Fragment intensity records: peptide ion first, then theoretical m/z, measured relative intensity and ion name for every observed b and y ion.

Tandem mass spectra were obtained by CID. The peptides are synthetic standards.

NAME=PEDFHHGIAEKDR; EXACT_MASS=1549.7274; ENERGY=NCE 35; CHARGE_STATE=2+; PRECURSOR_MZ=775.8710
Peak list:
227.103: 1 [b2]
290.146: 2 [y2]
342.130: 12 [b3]
366.206: 1 [y6^2]
382.162: 1 [b6^2]
410.672: 1 [b7^2]
418.241: 15 [y3]
463.246: 5 [y8^2]
467.214: 1 [b8^2]
489.198: 6 [b4]
531.776: 3 [y9^2]
547.283: 9 [y4]
567.254: 1 [b10^2]
605.310: 54 [y10^2]
618.321: 29 [y5]
626.257: 35 [b5]
631.302: 1 [b11^2]
662.823: 29 [y11^2]
727.345: 17 [y12^2]
731.405: 14 [y6]
763.316: 32 [b6]
788.426: 73 [y7]
820.337: 6 [b7]
925.485: 100 [y8]
933.421: 20 [b8]
1004.458: 5 [b9]
1062.544: 21 [y9]
1133.501: 14 [b10]
1209.612: 8 [y10]
1261.596: 3 [b11]
1324.639: 3 [y11]
1376.623: 25 [b12]

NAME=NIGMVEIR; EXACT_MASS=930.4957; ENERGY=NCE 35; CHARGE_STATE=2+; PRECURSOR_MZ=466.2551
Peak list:
175.119: 1 [y1]
228.134: 24 [b2]
285.156: 4 [b3]
288.203: 2 [y2]
324.181: 1 [y5^2]
352.692: 1 [y6^2]
409.234: 4 [y7^2]
416.196: 6 [b4]
417.246: 7 [y3]
515.265: 3 [b5]
516.314: 12 [y4]
644.307: 1 [b6]
647.354: 6 [y5]
704.376: 100 [y6]
757.391: 1 [b7]
817.460: 1 [y7]

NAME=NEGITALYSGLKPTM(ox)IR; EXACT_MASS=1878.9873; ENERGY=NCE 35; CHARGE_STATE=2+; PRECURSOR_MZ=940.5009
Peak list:
288.203: 1 [y2]
301.114: 8 [b3]
414.198: 5 [b4]
435.238: 5 [y3]
466.273: 2 [y8^2]
515.246: 3 [b5]
536.286: 2 [y4]
586.283: 7 [b6]
591.321: 4 [y10^2]
624.335: 1 [b12^2]
633.339: 90 [y5]
647.863: 6 [y11^2]
683.382: 15 [y12^2]
699.367: 11 [b7]
723.385: 2 [b14^2]
733.905: 20 [y13^2]
761.434: 40 [y6]
790.447: 6 [y14^2]
818.958: 48 [y15^2]
853.445: 1 [b16^2]
862.430: 8 [b8]
874.518: 12 [y7]
883.479: 30 [y16^2]
931.539: 100 [y8]
949.463: 4 [b9]
1006.484: 7 [b10]
1018.571: 58 [y9]
1119.568: 21 [b11]
1181.635: 83 [y10]
1247.663: 16 [b12]
1294.719: 41 [y11]
1344.716: 2 [b13]
1365.756: 22 [y12]
1445.763: 3 [b14]
1466.804: 30 [y13]
1579.888: 1 [y14]
1592.799: 3 [b15]
1636.909: 2 [y15]
1705.883: 7 [b16]
1765.952: 1 [y16]

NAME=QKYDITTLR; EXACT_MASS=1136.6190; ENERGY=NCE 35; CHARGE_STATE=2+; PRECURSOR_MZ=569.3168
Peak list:
175.119: 5 [y1]
257.161: 3 [b2]
268.129: 1 [b4^2]
288.203: 5 [y2]
302.195: 1 [y5^2]
324.671: 4 [b5^2]
359.708: 2 [y6^2]
375.195: 2 [b6^2]
389.251: 18 [y3]
420.224: 7 [b3]
441.240: 6 [y7^2]
482.261: 1 [b8^2]
490.298: 67 [y4]
505.287: 13 [y8^2]
535.251: 6 [b4]
603.382: 53 [y5]
648.335: 2 [b5]
718.409: 35 [y6]
749.383: 2 [b6]
850.430: 1 [b7]
881.473: 100 [y7]
963.515: 3 [b8]
1009.568: 2 [y8]